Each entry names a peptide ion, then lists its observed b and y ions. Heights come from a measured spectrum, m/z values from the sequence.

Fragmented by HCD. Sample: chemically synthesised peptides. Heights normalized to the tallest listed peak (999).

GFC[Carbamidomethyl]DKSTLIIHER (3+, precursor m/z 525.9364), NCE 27
175.119 ... 67 (y_1)
205.097 ... 133 (b_2)
221.114 ... 166 (y_3 2+)
277.656 ... 233 (y_4 2+)
304.162 ... 100 (y_2)
334.198 ... 200 (y_5 2+)
365.128 ... 67 (b_3)
390.740 ... 67 (y_6 2+)
441.220 ... 866 (y_3)
455.210 ... 67 (b_8 2+)
484.780 ... 33 (y_8 2+)
511.752 ... 67 (b_9 2+)
548.827 ... 133 (y_9 2+)
554.305 ... 999 (y_4)
606.341 ... 200 (y_10 2+)
667.389 ... 433 (y_5)
686.356 ... 866 (y_11 2+)
780.473 ... 67 (y_6)
796.329 ... 200 (b_7)
909.413 ... 566 (b_8)
968.552 ... 67 (y_8)
1022.498 ... 233 (b_9)
1135.582 ... 33 (b_10)

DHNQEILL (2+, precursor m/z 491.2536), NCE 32
132.102 ... 240 (y_1)
245.186 ... 220 (y_2)
253.093 ... 150 (b_2)
312.622 ... 60 (b_5 2+)
367.136 ... 120 (b_3)
495.195 ... 240 (b_4)
624.237 ... 999 (b_5)
737.321 ... 430 (b_6)
850.405 ... 40 (b_7)

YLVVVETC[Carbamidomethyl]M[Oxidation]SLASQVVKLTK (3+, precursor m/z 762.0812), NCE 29
147.113 ... 80 (y_1)
248.160 ... 100 (y_2)
277.155 ... 999 (b_2)
361.245 ... 100 (y_3)
376.223 ... 450 (b_3)
475.292 ... 140 (b_4)
489.340 ... 120 (y_4)
588.408 ... 60 (y_5)
660.881 ... 20 (y_12 2+)
687.476 ... 50 (y_6)
703.403 ... 20 (b_6)
740.897 ... 70 (y_13 2+)
791.421 ... 220 (y_14 2+)
815.535 ... 20 (y_7)
855.942 ... 350 (y_15 2+)
902.567 ... 120 (y_8)
905.476 ... 609 (y_16 2+)
955.010 ... 529 (y_17 2+)
973.604 ... 190 (y_9)
1004.544 ... 430 (y_18 2+)
1061.087 ... 40 (y_19 2+)
1086.688 ... 50 (y_10)
1173.720 ... 70 (y_11)
1320.755 ... 50 (y_12)
1480.786 ... 20 (y_13)
1581.834 ... 20 (y_14)

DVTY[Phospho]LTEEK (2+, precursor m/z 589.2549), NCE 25
147.113 ... 70 (y_1)
215.103 ... 320 (b_2)
276.155 ... 60 (y_2)
316.150 ... 60 (b_3)
405.198 ... 40 (y_3)
482.207 ... 689 (y_7 2+)
506.246 ... 110 (y_4)
531.741 ... 40 (y_8 2+)
559.180 ... 40 (b_4)
619.330 ... 180 (y_5)
672.264 ... 20 (b_5)
862.359 ... 270 (y_6)
963.407 ... 999 (y_7)

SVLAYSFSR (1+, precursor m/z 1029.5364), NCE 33
175.119 ... 629 (y_1)
187.108 ... 250 (b_2)
262.151 ... 140 (y_2)
300.192 ... 999 (b_3)
371.229 ... 949 (b_4)
409.219 ... 160 (y_3)
496.251 ... 160 (y_4)
534.292 ... 220 (b_5)
621.324 ... 140 (b_6)
659.315 ... 140 (y_5)
730.352 ... 120 (y_6)
768.393 ... 60 (b_7)
843.436 ... 90 (y_7)

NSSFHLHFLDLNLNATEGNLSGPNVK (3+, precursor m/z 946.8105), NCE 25
147.113 ... 42 (y_1)
457.277 ... 166 (y_4)
485.730 ... 62 (b_8 2+)
514.298 ... 250 (y_5)
599.786 ... 312 (b_10 2+)
601.330 ... 375 (y_6)
656.328 ... 229 (b_11 2+)
686.326 ... 42 (b_6)
713.349 ... 999 (b_12 2+)
714.414 ... 104 (y_7)
769.891 ... 791 (b_13 2+)
823.385 ... 62 (b_7)
826.913 ... 687 (b_14 2+)
828.457 ... 166 (y_8)
862.431 ... 916 (b_15 2+)
885.479 ... 603 (y_9)
912.955 ... 187 (b_16 2+)
977.476 ... 187 (b_17 2+)
1005.987 ... 62 (b_18 2+)
1014.521 ... 458 (y_10)
1063.009 ... 146 (b_19 2+)
1083.537 ... 62 (b_9)
1115.569 ... 791 (y_11)
1119.551 ... 166 (b_20 2+)
1163.067 ... 62 (b_21 2+)
1186.606 ... 437 (y_12)
1198.564 ... 125 (b_10)
1300.649 ... 500 (y_13)
1311.648 ... 166 (b_11)
1346.659 ... 62 (b_25 2+)
1413.733 ... 42 (y_14)
1425.691 ... 146 (b_12)
1538.775 ... 62 (b_13)

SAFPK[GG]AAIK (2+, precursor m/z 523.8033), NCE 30
147.113 ... 70 (y_1)
159.076 ... 150 (b_2)
260.197 ... 20 (y_2)
306.145 ... 70 (b_3)
331.234 ... 10 (y_3)
371.235 ... 549 (y_6 2+)
402.271 ... 40 (y_4)
444.769 ... 559 (y_7 2+)
644.409 ... 70 (y_5)
741.462 ... 999 (y_6)
888.530 ... 190 (y_7)

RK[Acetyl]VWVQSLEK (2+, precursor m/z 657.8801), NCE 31
147.113 ... 669 (y_1)
276.155 ... 549 (y_2)
327.214 ... 60 (b_2)
356.219 ... 210 (b_5 2+)
389.239 ... 260 (y_3)
420.248 ... 230 (b_6 2+)
426.282 ... 170 (b_3)
463.764 ... 370 (b_7 2+)
476.271 ... 410 (y_4)
584.827 ... 20 (b_9 2+)
604.330 ... 160 (y_5)
612.362 ... 470 (b_4)
703.398 ... 90 (y_6)
711.430 ... 829 (b_5)
839.489 ... 699 (b_6)
889.478 ... 70 (y_7)
926.521 ... 809 (b_7)
988.546 ... 40 (y_8)
1039.605 ... 719 (b_8)
1158.652 ... 50 (y_9)
1168.647 ... 999 (b_9)

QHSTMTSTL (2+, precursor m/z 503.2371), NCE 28
132.102 ... 949 (y_1)
233.150 ... 999 (y_2)
266.125 ... 230 (b_2)
320.182 ... 70 (y_3)
343.650 ... 80 (b_6 2+)
353.157 ... 70 (b_3)
439.208 ... 60 (y_8 2+)
454.204 ... 170 (b_4)
585.245 ... 360 (b_5)
686.293 ... 360 (b_6)
740.349 ... 270 (y_7)
773.325 ... 300 (b_7)
874.372 ... 210 (b_8)

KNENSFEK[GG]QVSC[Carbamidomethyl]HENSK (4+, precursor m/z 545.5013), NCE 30
147.113 ... 160 (y_1)
234.145 ... 80 (y_2)
243.145 ... 70 (b_2)
287.135 ... 60 (b_5 2+)
307.648 ... 80 (y_5 2+)
348.188 ... 100 (y_3)
372.188 ... 150 (b_3)
387.664 ... 60 (y_6 2+)
431.180 ... 290 (y_7 2+)
444.210 ... 130 (y_10 3+)
477.230 ... 160 (y_4)
480.714 ... 360 (y_8 2+)
486.231 ... 150 (b_4)
487.225 ... 110 (y_11 3+)
544.743 ... 280 (y_9 2+)
546.259 ... 999 (b_8 2+)
565.258 ... 90 (y_13 3+)
573.263 ... 460 (b_5)
603.272 ... 30 (y_14 3+)
610.289 ... 100 (b_9 2+)
611.272 ... 70 (b_14 3+)
614.289 ... 210 (y_5)
646.287 ... 60 (y_15 3+)
665.812 ... 639 (y_10 2+)
684.301 ... 120 (y_16 3+)
720.331 ... 240 (b_6)
730.333 ... 609 (y_11 2+)
774.320 ... 160 (y_6)
803.868 ... 110 (y_12 2+)
847.384 ... 80 (y_13 2+)
849.374 ... 180 (b_7)
861.352 ... 350 (y_7)
904.405 ... 90 (y_14 2+)
960.420 ... 130 (y_8)
1088.479 ... 80 (y_9)

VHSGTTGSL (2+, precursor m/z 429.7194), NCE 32
110.071 ... 220 (imm H)
132.102 ... 999 (y_1)
219.134 ... 420 (y_2)
237.135 ... 729 (b_2)
276.155 ... 20 (y_3)
324.167 ... 200 (b_3)
364.172 ... 20 (b_8 2+)
381.188 ... 80 (b_4)
482.236 ... 130 (b_5)
583.283 ... 90 (b_6)
622.304 ... 260 (y_7)
640.305 ... 240 (b_7)
727.337 ... 210 (b_8)

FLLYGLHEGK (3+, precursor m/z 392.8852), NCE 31
147.113 ... 70 (y_1)
204.134 ... 130 (y_2)
235.622 ... 50 (y_4 2+)
261.160 ... 220 (b_2)
292.164 ... 20 (y_5 2+)
320.674 ... 70 (y_6 2+)
333.177 ... 180 (y_3)
402.206 ... 260 (y_7 2+)
458.748 ... 40 (y_8 2+)
470.236 ... 480 (y_4)
583.320 ... 100 (y_5)
640.341 ... 999 (y_6)
803.405 ... 769 (y_7)
916.489 ... 70 (y_8)